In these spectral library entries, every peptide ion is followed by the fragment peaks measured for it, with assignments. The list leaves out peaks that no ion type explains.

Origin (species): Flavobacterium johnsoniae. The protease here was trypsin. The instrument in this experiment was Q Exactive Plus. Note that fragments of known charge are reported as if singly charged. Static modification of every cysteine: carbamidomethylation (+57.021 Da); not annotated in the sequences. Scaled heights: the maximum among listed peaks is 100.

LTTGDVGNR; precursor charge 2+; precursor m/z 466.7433
72.082[16%](imm. V) 74.061[78%](imm. T)
86.097[100%](imm. L/I) 158.092[6%](y1-17)
175.119[12%](y1) 187.144[30%](a2)
197.129[22%](b2-18) 215.139[16%](b2)
274.102[5%](TGD internal) 346.183[10%](y3)
445.251[39%](y4) 560.279[8%](y5)
617.297[25%](y6) 718.346[53%](y7)
819.397[18%](y8)
Probability: 0.99